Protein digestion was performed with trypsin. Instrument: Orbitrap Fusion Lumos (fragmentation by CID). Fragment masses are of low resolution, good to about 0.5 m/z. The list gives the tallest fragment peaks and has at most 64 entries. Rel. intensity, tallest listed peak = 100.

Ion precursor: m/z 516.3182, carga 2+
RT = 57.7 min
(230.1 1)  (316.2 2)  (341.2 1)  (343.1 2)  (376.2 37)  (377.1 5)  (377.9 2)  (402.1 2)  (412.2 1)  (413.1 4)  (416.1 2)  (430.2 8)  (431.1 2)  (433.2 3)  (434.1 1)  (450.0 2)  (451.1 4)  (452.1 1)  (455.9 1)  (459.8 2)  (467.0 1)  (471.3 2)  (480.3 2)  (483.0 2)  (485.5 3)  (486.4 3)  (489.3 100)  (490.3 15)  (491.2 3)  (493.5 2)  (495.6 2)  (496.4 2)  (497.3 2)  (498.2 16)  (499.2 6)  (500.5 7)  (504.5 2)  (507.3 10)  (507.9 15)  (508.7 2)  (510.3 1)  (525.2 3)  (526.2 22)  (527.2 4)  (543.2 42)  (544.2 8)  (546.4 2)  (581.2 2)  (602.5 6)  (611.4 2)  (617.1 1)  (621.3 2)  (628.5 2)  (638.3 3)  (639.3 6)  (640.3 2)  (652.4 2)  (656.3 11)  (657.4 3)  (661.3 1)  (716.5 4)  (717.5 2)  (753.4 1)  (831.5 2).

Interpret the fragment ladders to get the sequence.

The uncharged mass of the precursor at m/z 516.3182 (2+) is 1030.622 Da.

y series from the C-terminal end, starting value H2O + H+ (19.018):
y1 376.2: +357.2 = K(+229.16)
y2 489.3: +113.1 = L/I
y3 602.5: +113.2 = L/I
y4 716.5: +114.0 = N
y5 831.5: +115.0 = D
Beyond the last y ion, up to the whole peptide (MH+): 200.1 = maybe A + E, or L/I + S, or T + V; order not shown

The b ions, taken from the N-terminus, build up from a proton (1.007):
b ion 430.2: +429.2 = an unread stretch
b ion 543.2: +113.0 = L/I
b ion 656.3: +113.1 = L/I
Beyond the last b ion, up to the whole peptide (MH+, less water): 357.3 = K(+229.16)

So far the sequence reads [gap 200.1]DNLLK(tmt), with masses in place of the unread parts. Leu and Ile weigh the same, so both are written L.

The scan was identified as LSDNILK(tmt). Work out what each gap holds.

LS accounts for the 200.1 gap (calc. 200.116).
Total: 1030.623 Da calculated, 1030.622 Da from the precursor.

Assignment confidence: 0.99
Identified fragments: {"y1": 376.2, "y1 isotope": 377.1, "b4-NH3": 413.1, "b4": 430.2, "b4 isotope": 431.1, "y2": 489.3, "y2 isotope": 490.3, "precursor-H2O^2": 507.3, "b5-H2O": 525.2, "b5-NH3": 526.2, "b5-NH3 isotope": 527.2, "b5": 543.2, "b5 isotope": 544.2, "y3": 602.5, "b6-H2O": 638.3, "b6-NH3": 639.3, "b6-NH3 isotope": 640.3, "b6": 656.3, "b6 isotope": 657.4, "y4": 716.5, "y5": 831.5}